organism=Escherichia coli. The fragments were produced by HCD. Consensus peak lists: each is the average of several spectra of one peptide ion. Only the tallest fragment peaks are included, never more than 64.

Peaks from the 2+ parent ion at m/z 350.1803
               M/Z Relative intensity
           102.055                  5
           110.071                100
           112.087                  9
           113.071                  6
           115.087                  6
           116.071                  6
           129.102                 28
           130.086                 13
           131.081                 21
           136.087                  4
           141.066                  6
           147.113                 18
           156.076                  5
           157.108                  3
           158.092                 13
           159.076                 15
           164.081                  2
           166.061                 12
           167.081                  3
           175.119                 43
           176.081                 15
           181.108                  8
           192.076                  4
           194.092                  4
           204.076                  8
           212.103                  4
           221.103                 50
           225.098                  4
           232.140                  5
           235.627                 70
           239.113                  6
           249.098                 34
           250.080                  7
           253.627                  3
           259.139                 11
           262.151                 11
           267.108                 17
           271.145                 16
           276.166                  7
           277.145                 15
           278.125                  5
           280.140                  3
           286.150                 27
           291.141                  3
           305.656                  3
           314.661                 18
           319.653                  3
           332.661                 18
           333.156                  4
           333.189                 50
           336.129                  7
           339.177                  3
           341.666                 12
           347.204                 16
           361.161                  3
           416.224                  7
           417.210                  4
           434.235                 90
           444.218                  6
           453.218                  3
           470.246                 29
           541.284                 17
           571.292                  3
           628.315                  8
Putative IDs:
#1 ASAHASR 0.99
Modifications: none
Explained intensity: 47%
Cleavages seen: 6 of 6
Protein: Tryptophan--tRNA ligase (trpS, P00954)
Position in protein: 313-319
Stretches of unproven order: none
Fragment annotation:
110.071: Imm-H
235.627: y4++
333.189: y3
175.119: y1
470.246: y4
131.081: a2
314.661: y6++
541.284: y5
271.145: y5++
159.076: b2
158.092: y1-NH3
341.666: p-NH3++
262.151: y2
112.087: Imm-R-NH3
628.315: y6
141.066: b2-H2O
212.103: b3-H2O
453.218: y4-NH3
157.108: y1-H2O
280.140: internal-AHA
305.656: y6-H2O++